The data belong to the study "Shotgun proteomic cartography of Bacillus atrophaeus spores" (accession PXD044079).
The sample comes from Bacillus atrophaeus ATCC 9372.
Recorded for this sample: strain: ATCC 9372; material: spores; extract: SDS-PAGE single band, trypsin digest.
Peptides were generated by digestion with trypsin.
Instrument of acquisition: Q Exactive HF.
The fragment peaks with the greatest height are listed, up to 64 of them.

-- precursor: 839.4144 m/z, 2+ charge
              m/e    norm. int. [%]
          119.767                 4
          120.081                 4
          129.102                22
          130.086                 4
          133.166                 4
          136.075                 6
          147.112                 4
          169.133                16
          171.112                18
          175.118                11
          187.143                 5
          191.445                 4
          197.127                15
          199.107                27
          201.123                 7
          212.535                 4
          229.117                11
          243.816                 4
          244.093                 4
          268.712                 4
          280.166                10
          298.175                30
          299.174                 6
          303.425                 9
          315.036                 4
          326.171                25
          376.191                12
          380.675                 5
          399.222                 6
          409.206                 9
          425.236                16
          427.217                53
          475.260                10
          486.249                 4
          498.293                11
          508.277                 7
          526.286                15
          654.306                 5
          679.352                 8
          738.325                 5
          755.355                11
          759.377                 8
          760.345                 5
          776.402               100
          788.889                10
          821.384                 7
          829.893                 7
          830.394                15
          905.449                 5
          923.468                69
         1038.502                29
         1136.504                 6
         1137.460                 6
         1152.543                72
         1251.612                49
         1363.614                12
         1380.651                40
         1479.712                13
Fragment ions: y1 +R = 175.118 | y3 +SN = 376.191 | y4 +V = 475.260 | y6 +GF = 679.352 | y7 +P = 776.402 | y8 +F = 923.468 | y9 +D = 1038.502 | y10 +N = 1152.543 | y11 +V = 1251.612 | y12 +E = 1380.651 | y13 +V = 1479.712 | y14 2+ +P = 788.889 | b2 +TP = 199.107 | b3 +V = 298.175 | b4 +E = 427.217 | b5 +V = 526.286 | b7 +ND = 755.355 | y7-NH3 = 759.377 | y12-NH3 = 1363.614 | b3-H2O = 280.166 | b4-H2O = 409.206 | b5-H2O = 508.277 | b7-NH3 = 738.325 | a2 = 171.112 | a4 = 399.222 | a5 = 498.293 | PV-CO internal = 169.133 | PV internal = 197.127 | VE-CO internal = 201.123 | VE internal = 229.117 | PVE internal = 326.171 | PVEV internal = 425.236 | PVEVND internal = 654.306 | imm. F = 120.081
Hits:
- TPVEVNDFPGFVSNR (prob. 99%)
PTMs: none
Molecular formula: C75H112N20O24
Calculated mass: 1676.8158 Da
Error: -0.9 ppm
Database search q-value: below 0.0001
Protein match: 3-hydroxybutyryl-CoA dehydrogenase (BATR1942_10385, A0ABM5LYR4)
Neutral mass: 1676.814 Da